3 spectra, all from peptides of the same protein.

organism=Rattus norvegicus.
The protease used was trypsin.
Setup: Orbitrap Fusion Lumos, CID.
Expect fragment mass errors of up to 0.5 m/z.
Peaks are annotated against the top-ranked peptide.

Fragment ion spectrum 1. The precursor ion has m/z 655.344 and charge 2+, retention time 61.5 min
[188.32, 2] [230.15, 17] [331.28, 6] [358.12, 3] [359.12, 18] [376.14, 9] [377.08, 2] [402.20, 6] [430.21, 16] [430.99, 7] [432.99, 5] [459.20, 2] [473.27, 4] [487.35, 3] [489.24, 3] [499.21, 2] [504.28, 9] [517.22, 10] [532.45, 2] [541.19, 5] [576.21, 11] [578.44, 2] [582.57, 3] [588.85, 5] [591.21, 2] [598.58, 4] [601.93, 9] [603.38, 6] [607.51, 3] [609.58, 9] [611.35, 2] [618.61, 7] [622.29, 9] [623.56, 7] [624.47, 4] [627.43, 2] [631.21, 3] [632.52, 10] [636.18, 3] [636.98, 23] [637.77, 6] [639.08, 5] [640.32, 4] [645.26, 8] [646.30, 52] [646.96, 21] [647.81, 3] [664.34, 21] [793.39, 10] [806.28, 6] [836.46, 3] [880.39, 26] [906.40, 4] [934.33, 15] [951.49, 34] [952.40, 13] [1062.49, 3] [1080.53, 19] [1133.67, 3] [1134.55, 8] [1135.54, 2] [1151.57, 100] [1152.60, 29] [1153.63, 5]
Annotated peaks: 376.14 -> y1 +K[TMT6plex] | 504.28 -> y2 +Q | 664.34 -> y3 +C[Carbamidomethyl] | 793.39 -> y4 +E | 880.39 -> y5 +S | 951.49 -> y6 +A | 359.12 -> b1 +[TMT6plex]-E | 430.21 -> b2 +A | 517.22 -> b3 +S | 806.28 -> b5 +EC[Carbamidomethyl] | 934.33 -> b6 +Q | 487.35 -> y2-NH3 | 499.21 -> b3-H2O | 331.28 -> a1 | 402.20 -> a2 | 489.24 -> a3 | 906.40 -> a6 | 377.08 -> y1 13C | 952.40 -> y6 13C
Candidate: [TMT6plex]-EASEC[Carbamidomethyl]QK[TMT6plex]
Confidence: high, 99%

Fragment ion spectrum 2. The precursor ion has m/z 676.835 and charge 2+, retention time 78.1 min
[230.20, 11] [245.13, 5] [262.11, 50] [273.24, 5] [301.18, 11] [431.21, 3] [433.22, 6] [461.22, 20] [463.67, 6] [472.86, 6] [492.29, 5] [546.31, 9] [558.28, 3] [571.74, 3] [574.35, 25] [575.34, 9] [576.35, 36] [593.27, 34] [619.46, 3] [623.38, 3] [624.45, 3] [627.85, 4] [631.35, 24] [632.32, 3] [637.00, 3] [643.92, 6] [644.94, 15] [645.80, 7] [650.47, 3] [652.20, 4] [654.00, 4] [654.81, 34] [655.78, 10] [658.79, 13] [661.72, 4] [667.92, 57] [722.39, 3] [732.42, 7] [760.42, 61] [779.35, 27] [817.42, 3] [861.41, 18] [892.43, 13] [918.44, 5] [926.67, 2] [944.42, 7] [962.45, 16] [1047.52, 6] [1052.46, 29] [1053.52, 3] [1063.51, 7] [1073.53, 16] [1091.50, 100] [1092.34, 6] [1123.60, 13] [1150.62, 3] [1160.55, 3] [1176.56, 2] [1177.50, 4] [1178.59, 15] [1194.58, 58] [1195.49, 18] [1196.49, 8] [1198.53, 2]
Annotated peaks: 262.11 -> y2 +SR | 492.29 -> y4 +TE | 593.27 -> y5 +T | 722.39 -> y6 +E | 779.35 -> y7 +G | 892.43 -> y8 +I | 1052.46 -> y9 +C[Carbamidomethyl] | 301.18 -> b1 +[TMT6plex]-A | 461.22 -> b2 +C[Carbamidomethyl] | 574.35 -> b3 +I | 631.35 -> b4 +G | 760.42 -> b5 +E | 861.41 -> b6 +T | 962.45 -> b7 +T | 1091.50 -> b8 +E | 1178.59 -> b9 +S | 245.13 -> y2-NH3 | 944.42 -> b7-H2O | 1073.53 -> b8-H2O | 1160.55 -> b9-H2O | 273.24 -> a1 | 433.22 -> a2 | 546.31 -> a3 | 732.42 -> a5 | 1063.51 -> a8 | 1150.62 -> a9 | 667.92 -> p-H2O^2+ | 575.34 -> b3 13C | 632.32 -> b4 13C | 1053.52 -> y9 13C | 1092.34 -> b8 13C
Candidate: [TMT6plex]-AC[Carbamidomethyl]IGETTESR
Confidence: high, 99%

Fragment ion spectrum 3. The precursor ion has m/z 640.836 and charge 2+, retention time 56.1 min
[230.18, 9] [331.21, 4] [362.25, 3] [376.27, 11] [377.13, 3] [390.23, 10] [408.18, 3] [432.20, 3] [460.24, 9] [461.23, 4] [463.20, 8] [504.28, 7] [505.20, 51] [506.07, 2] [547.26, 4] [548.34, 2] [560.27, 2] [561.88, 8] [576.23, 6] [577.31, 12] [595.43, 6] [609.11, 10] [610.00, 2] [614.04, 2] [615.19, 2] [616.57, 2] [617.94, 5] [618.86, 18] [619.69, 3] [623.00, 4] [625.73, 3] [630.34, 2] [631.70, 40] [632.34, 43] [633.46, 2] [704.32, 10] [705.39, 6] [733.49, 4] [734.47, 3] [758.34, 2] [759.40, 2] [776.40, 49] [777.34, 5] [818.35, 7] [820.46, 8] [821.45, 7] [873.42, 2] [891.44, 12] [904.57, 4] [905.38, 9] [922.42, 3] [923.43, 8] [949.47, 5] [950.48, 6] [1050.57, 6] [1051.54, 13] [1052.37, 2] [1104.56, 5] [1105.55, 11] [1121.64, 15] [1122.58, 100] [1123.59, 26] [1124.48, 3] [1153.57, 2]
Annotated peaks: 376.27 -> y1 +K[TMT6plex] | 463.20 -> y2 +S | 577.31 -> y3 +N | 776.40 -> y5 +AQ | 891.44 -> y6 +D | 390.23 -> b1 +[TMT6plex]-C[Carbamidomethyl] | 505.20 -> b2 +D | 576.23 -> b3 +A | 704.32 -> b4 +Q | 818.35 -> b5 +N | 905.38 -> b6 +S | 560.27 -> y3-NH3 | 759.40 -> y5-NH3 | 873.42 -> y6-H2O | 362.25 -> a1 | 631.70 -> p-H2O^2+ | 377.13 -> y1 13C | 506.07 -> b2 13C | 777.34 -> y5 13C
Candidate: [TMT6plex]-C[Carbamidomethyl]DAQNSK[TMT6plex]
Confidence: high, 99%

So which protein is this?
Complement component C7 (C7, A0ABK0M8W6).

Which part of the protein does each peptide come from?
ACIGETTESR (514-523), CDAQNSK (763-769), EASECQK (774-780).

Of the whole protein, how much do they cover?
A total of 24 of 824 residues (3%).